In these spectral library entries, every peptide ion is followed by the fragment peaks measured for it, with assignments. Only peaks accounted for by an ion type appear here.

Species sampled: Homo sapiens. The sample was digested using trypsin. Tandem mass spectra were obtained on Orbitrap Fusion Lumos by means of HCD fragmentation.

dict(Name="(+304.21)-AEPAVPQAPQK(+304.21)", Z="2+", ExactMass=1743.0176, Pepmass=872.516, mz=[226.118,268.165,297.155,305.214,348.256,376.251,451.320,477.299,486.793,505.294,522.267,564.314,579.380,602.347,645.389,673.384,676.431,744.458,747.468,754.442,772.452,858.500,863.511,864.001,875.527,955.556,969.570,972.580,997.563,1040.607,1068.601,1071.648,1239.738,1293.708,1350.771,1368.781], relInt=[0.039,0.012,0.056,0.062,0.038,0.172,0.144,0.052,0.047,0.478,0.015,0.026,0.019,0.028,0.060,0.378,0.747,0.176,0.256,0.020,0.732,0.020,0.024,0.034,0.034,0.029,0.012,1.000,0.083,0.021,0.137,0.072,0.168,0.012,0.015,0.027], ann=["int. PQ","int. PAV","int. PQA","cleaved tag","a1","b1","y1","a2","y6 2+","b2","int. PQAPQ","int. PAVPQA","y2","b3","a4","b4","y3","a5","y4","b5-H2O","b5","y5-NH3","prec-H2O 2+","prec-NH3 2+","y5","y6-NH3","a7","y6","b7","a8","b8","y7","y9","b10","y10-H2O","y10"])
Reliability: 99%

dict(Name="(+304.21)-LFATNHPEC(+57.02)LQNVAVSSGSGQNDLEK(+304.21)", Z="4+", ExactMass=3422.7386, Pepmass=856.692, mz=[110.071,418.299,451.320,562.353,580.363,607.828,687.843,688.344,693.446,744.386,744.887,808.414,808.474,808.916,851.495,865.436,865.937,914.971,915.471,922.516,941.976,942.478,950.488,950.990,960.557,988.552,1000.023,1000.524,1035.034,1107.594,1251.648,1338.680,1425.711,1426.714], relInt=[0.060,0.085,0.776,0.127,0.747,0.108,0.268,0.323,0.374,0.233,0.265,0.442,0.256,0.519,0.101,0.719,1.000,0.430,0.783,0.286,0.093,0.123,0.436,0.838,0.059,0.299,0.128,0.265,0.095,0.112,0.068,0.066,0.066,0.070], ann=["H immonium","b1","y1","y2-H2O","y2","b8 2+","b9 2+","b9 2+ isotope","y3","b10 2+","b10 2+ isotope","b11 2+","y4","b11 2+ isotope","b5","b12 2+","b12 2+ isotope","b13 2+","b13 2+ isotope","y5","b14-NH3 2+","b14-NH3 2+ isotope","b14 2+","b14 2+ isotope","a6","b6","b15 2+","b15 2+ isotope","b16-NH3 2+","y7","y9","y10","y11","y11 isotope"])
Reliability: 99%